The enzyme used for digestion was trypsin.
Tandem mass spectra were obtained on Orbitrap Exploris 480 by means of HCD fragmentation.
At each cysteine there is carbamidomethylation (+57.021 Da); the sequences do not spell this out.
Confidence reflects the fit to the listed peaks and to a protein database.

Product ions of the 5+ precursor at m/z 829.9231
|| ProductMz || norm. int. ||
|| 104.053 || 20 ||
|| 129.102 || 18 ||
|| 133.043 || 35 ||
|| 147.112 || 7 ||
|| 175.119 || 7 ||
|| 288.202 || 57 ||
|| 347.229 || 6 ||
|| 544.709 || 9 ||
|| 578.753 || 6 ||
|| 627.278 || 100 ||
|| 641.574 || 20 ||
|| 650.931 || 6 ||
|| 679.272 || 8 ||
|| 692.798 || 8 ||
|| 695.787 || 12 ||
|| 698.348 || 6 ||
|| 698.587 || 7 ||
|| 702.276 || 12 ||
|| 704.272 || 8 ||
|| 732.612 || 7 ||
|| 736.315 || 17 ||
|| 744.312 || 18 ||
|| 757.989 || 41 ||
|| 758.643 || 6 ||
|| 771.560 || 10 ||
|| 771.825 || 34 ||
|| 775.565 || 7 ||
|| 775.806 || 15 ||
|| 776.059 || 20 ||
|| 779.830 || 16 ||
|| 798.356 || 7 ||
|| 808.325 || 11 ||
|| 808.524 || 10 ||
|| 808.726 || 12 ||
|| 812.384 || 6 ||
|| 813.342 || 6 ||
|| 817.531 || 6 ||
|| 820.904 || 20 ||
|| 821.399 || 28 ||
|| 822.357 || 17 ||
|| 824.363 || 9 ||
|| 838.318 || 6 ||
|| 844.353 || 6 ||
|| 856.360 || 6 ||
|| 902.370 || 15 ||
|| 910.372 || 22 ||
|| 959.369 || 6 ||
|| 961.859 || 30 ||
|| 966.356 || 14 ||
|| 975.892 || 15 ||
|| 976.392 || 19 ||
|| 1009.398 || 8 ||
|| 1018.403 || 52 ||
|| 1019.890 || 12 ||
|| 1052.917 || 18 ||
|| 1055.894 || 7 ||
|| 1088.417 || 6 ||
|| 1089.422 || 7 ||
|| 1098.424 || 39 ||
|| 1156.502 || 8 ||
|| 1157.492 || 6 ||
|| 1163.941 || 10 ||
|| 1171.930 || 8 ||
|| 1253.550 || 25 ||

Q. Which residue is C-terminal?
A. R, arginine.

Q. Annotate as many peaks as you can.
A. 175.12 -> y1+ | 288.20 -> y2+ | 1156.50 -> y9+ | 578.75 -> y9++ | 1253.55 -> y10+ | 627.28 -> y10++ | 692.80 -> y11++ | 736.32 -> y12++ | 771.83 -> y13++ | 822.36 -> y14++ | 902.37 -> y15++ | 975.89 -> y16++ | 650.93 -> y16+++ | 704.27 -> y17+++ | 959.37 -> b9+ | 1088.42 -> b10+ | 544.71 -> b10++ | 695.79 -> b13++ | 744.31 -> b14++ | 961.86 -> b17++ | 641.57 -> b17+++ | 1018.40 -> b18++ | 679.27 -> b18+++ | 1098.42 -> b19++ | 732.61 -> b19+++ | 1171.93 -> b20++ | 1009.40 -> b18-H2O++ | 1089.42 -> b19-H2O++ | 104.05 -> Imm-M | 133.04 -> Imm-C(cam) | 976.39 -> y16++ isotope

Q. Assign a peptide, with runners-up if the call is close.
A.
1. KSDHSSSDDESSKPCCDLCM[Oxidation]CTASMPPQCHCADIR: 90%
2. KSDHSSSDDESSKPCCDLCMCTASM[Oxidation]PPQCHCADIR: 10%

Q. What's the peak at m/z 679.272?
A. The annotation at m/z 679.272 is b18+++, which stands for the first 18 residues (KSDHSSSDDESSKPCCDL), charge 3+.

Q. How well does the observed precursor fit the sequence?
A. Error -2.0 ppm vs. calculated m/z 829.9248.